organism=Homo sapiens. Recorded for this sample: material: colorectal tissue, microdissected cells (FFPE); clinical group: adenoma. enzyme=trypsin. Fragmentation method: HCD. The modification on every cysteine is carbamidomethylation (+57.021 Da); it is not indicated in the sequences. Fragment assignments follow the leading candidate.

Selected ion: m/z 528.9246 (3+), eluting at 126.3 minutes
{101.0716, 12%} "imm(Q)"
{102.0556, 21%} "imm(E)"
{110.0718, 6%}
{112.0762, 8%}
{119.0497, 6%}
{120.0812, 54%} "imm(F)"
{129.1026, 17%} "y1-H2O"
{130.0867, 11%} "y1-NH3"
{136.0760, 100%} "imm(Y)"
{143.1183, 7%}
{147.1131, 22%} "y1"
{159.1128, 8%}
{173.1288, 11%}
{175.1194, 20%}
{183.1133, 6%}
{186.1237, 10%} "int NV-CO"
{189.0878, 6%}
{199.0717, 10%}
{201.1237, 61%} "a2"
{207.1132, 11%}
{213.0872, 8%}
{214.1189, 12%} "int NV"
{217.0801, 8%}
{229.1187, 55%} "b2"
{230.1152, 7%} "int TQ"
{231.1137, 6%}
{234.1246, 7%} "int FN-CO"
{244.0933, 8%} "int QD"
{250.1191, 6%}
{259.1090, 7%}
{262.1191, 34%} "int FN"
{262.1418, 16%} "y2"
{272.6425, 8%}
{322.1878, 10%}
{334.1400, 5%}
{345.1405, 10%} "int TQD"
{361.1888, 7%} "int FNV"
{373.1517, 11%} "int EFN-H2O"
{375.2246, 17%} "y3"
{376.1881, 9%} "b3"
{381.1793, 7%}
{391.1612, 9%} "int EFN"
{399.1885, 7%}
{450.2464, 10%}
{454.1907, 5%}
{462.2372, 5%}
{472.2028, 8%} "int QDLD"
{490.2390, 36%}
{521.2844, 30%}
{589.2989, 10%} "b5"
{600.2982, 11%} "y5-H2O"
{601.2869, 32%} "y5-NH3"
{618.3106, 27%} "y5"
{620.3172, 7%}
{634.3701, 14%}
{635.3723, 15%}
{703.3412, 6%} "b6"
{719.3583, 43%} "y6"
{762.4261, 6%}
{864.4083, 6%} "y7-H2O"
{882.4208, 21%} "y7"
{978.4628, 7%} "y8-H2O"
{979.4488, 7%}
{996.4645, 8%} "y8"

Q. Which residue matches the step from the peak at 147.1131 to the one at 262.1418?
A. Measured gap 115.0287 versus residue mass 115.0269: a match to aspartate (D).

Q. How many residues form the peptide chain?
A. 13 residues long.

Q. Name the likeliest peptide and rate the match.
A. VEFNVNYTQDLDK
Match confidence: 99%

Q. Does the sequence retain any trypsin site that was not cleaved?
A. There are none.

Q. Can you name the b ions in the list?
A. b2, b3, b5 and b6.

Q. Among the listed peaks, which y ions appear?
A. y1, y2, y3, y5, y6, y7 and y8.